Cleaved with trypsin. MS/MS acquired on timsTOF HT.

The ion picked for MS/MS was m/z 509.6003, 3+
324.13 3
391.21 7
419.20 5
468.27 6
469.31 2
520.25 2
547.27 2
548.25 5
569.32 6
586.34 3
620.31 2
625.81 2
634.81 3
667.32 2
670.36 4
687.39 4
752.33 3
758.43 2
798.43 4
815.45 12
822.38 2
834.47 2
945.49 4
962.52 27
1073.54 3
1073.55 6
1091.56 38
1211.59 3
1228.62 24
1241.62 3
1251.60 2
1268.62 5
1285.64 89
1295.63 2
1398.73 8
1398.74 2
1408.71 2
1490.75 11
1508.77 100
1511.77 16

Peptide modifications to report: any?
The answer is no.

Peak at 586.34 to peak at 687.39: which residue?
Peak-to-peak difference 101.05; matches threonine (T), residue mass 101.05.

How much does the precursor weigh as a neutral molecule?
Neutral mass: 1525.779 Da; formula: (m/z − 1.00728) × 3.

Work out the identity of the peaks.
586.34: y5
687.39: y6
758.43: y7
815.45: y8
962.52: y9
1091.56: y10
1228.62: y11
1285.64: y12
1398.73: y13
468.27: y4-NH3
569.32: y5-NH3
670.36: y6-NH3
798.43: y8-NH3
945.49: y9-NH3
1073.55: y10-H2O
1211.59: y11-NH3
1268.62: y12-NH3
634.81: y12-NH3++
419.20: b4-NH3
547.27: b5-H2O
548.25: b5-NH3
752.33: b7-NH3
324.13: internal-GHE

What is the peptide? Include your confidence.
QIGHEFGATTGRPR (high, 99%)

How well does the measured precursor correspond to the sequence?
The calculated m/z is 509.5989, so the error is +2.7 ppm.

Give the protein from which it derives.
Adenylosuccinate synthetase (purA, A0A3M7L9B8), residues 291 to 304.

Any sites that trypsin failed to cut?
There are none.